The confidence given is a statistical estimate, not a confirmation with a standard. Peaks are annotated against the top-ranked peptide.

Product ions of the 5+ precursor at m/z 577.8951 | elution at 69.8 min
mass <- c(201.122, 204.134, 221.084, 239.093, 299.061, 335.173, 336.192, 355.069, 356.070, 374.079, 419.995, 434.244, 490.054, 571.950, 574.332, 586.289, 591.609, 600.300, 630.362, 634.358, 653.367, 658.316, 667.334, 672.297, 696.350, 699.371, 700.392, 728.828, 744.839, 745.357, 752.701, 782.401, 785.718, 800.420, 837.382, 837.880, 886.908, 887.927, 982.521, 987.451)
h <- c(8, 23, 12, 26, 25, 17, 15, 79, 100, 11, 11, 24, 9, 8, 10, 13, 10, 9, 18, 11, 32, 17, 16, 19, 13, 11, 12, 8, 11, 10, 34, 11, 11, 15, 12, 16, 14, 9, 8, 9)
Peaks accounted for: y2 204.134 | y3 335.173 | y4 434.244 | y6 630.362 | y14^2 744.839 | y16^2 837.382 | y17^2 886.908 | y17^3 591.609 | y19^3 658.316 | b2 201.122 | b5 586.289 | b6 699.371 | b7 800.420 | b21^3 752.701 | b7-H2O 782.401 | b9-H2O 982.521 | y16^2 M+1 837.880
Leading candidate: VTDRNITLSLVANPSHLEAADPVVMGK and a calcium ion in place of two protons (+37.947 Da), position not fixed by the fragments - tentative

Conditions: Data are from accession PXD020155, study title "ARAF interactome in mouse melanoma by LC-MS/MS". Sample from Mus musculus. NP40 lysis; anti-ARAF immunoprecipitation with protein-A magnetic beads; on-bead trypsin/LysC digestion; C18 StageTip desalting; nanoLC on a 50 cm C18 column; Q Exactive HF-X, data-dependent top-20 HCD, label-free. Experimental condition: strain: NRAS-mutated mouse melanoma cells; material: cultured melanoma cells; medium: HAM F-12 with 10% fetal bovine serum; extract: anti-ARAF immunoprecipitation, on-bead tryptic digest. Peptides were produced with trypsin as the protease. Instrument: Q Exactive HF-X; fragmentation: HCD.